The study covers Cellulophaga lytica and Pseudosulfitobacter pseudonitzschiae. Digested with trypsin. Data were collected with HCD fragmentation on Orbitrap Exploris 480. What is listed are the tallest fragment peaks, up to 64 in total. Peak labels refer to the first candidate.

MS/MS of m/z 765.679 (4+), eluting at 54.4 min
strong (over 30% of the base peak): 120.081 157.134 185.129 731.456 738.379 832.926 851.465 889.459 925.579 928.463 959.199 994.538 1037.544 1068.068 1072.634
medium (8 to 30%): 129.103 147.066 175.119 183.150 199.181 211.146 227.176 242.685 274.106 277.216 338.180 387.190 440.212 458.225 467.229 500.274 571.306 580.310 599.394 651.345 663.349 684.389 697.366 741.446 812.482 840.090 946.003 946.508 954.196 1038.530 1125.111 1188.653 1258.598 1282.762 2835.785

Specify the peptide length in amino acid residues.
A total of 27 residues.

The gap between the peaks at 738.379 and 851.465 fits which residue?
The gap comes to 113.086. The residue that fits is leucine or isoleucine (L/I), residue mass 113.084.

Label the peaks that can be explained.
y1 at 175.12, y2 at 338.18, y3 at 467.23, y4 at 580.31, y5 at 651.35, y6 at 738.38, y7 at 851.47, y8 at 1037.54, y11²⁺ at 697.37, y14²⁺ at 832.93, y15²⁺ at 889.46, y16²⁺ at 946.00, y17²⁺ at 994.54, y17³⁺ at 663.35, y18²⁺ at 1068.07, y20²⁺ at 1188.65, y25³⁺ at 959.20, b2 at 185.13, b5 at 458.23, b6 at 571.31, b7 at 684.39, b8 at 812.48, b9 at 925.58, b10 at 1072.63, b12 at 1282.76, b5-H2O at 440.21, a2 at 157.13, internal PL-CO at 183.15, internal IL-CO at 199.18, internal PL at 211.15, internal IL at 227.18, internal SGE at 274.11, internal LSGE at 387.19, Imm-F at 120.08, y16²⁺+i at 946.51

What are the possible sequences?
1) ALSGEILKIFPLLGVDNNKWISALEYR	near certain, 99%